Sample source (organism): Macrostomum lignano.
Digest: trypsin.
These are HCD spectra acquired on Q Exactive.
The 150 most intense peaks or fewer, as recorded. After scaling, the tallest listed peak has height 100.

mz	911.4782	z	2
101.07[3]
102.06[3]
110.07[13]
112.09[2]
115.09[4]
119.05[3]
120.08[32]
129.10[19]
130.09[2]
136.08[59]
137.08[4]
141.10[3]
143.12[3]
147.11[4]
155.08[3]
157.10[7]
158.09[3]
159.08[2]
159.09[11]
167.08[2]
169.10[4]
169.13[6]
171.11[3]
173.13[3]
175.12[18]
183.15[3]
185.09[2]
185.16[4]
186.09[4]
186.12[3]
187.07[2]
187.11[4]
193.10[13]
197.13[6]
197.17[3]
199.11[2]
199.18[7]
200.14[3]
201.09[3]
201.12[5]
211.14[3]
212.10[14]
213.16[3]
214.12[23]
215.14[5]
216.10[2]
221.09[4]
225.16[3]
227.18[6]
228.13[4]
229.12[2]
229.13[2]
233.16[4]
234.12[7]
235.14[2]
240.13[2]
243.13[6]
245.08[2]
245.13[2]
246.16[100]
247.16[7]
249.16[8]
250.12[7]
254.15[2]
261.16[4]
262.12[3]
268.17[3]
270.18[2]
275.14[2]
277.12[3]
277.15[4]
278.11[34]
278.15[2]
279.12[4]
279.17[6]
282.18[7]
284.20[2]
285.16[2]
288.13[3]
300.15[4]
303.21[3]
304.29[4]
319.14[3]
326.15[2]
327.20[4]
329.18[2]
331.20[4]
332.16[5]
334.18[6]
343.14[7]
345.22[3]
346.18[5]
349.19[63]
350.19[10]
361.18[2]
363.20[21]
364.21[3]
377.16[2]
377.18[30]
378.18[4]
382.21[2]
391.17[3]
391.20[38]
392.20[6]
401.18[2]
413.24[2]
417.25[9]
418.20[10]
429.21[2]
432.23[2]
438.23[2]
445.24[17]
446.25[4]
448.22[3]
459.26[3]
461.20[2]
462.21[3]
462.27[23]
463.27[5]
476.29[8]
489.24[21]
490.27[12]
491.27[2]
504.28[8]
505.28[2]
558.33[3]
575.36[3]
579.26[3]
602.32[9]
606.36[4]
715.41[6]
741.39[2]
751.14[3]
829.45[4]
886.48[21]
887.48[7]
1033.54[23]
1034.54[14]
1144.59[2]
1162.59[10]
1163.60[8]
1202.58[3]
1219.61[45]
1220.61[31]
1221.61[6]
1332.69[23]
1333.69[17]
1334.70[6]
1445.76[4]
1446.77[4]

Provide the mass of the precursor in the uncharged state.
Mass (neutral) 1820.942 Da, computed as (m/z − 1.00728) × 2.

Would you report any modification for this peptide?
Negative.

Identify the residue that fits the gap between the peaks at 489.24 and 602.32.
The match is leucine or isoleucine (L/I): gap 113.08, residue mass 113.08.

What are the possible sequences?
#1 VGGYILGEFGNLIAGDAR	99%

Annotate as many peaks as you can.
* 102.06 = imm(E)
* 112.09 = imm(R-NH3)
* 120.08 = imm(F)
* 129.10 = a2
* 136.08 = imm(Y)
* 137.08 = imm(Y) isotope
* 143.12 = LG-CO internal
* 157.10 = b2
* 158.09 = y1-NH3
* 159.08 = GE-CO internal
* 171.11 = LG internal
* 175.12 = y1
* 186.12 = a3
* 187.07 = GE internal
* 193.10 = GY-CO internal
* 199.18 = IL-CO internal
* 200.14 = NL-CO internal
* 214.12 = b3
* 221.09 = GY internal
* 227.18 = IL internal
* 228.13 = NL internal
* 229.13 = y2-NH3
* 246.16 = y2
* 247.16 = y2 isotope
* 249.16 = YI-CO internal
* 277.12 = EF internal
* 277.15 = YI internal
* 278.11 = GGY internal
* 279.12 = GGY internal isotope
* 284.20 = ILG internal
* 285.16 = GNL internal
* 300.15 = LGE internal
* 319.14 = FGN internal
* 334.18 = GYI internal
* 349.19 = a4
* 350.19 = a4 isotope
* 361.18 = y3
* 377.18 = b4
* 378.18 = b4 isotope
* 391.20 = GGYI internal
* 392.20 = GGYI internal isotope
* 401.18 = y4-NH3
* 413.24 = ILGE internal
* 418.20 = y4
* 432.23 = FGNL internal
* 462.27 = a5
* 463.27 = a5 isotope
* 489.24 = y5
* 490.27 = b5
* 491.27 = b5 isotope
* 602.32 = y6
* 715.41 = y7
* 829.45 = y8
* 886.48 = y9
* 887.48 = y9 isotope
* 1033.54 = y10
* 1034.54 = y10 isotope
* 1162.59 = y11
* 1163.60 = y11 isotope
* 1202.58 = y12-NH3
* 1219.61 = y12
* 1220.61 = y12 isotope
* 1221.61 = y12 2nd isotope
* 1332.69 = y13
* 1333.69 = y13 isotope
* 1334.70 = y13 2nd isotope
* 1445.76 = y14
* 1446.77 = y14 isotope

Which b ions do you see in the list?
b2, b3, b4 and b5.

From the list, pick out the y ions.
y1, y2, y3, y4, y5, y6, y7, y8, y9, y10, y11, y12, y13 and y14.

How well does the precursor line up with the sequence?
Computed m/z 911.4783, giving -0.1 ppm error.

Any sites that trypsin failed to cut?
No missed sites.